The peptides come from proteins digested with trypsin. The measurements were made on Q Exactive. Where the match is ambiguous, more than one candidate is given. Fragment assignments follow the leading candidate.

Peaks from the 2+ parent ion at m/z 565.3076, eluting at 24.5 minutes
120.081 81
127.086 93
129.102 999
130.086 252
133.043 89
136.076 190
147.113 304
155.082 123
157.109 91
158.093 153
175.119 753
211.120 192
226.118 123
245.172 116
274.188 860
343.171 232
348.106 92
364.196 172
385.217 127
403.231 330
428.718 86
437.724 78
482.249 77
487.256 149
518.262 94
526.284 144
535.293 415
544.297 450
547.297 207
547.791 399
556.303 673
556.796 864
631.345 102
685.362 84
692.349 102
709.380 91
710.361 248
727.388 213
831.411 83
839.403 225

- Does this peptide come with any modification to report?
  None.

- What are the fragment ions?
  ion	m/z
precursor-NH3++	556.80
y2	274.19
y1	175.12
precursor-H2O++	556.30
y3	403.23
b6-NH3	710.36
b3	343.17
b7-NH3	839.40
b6	727.39
b2-NH3	211.12
b6++	364.20
y1-NH3	158.09
y3-H2O	385.22
y5	631.35
y4	518.26
b6-H2O	709.38
y1-H2O	157.11
b7++	428.72
b4-NH3	482.25

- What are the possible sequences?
  1) ARDRLDEVR | high, 99%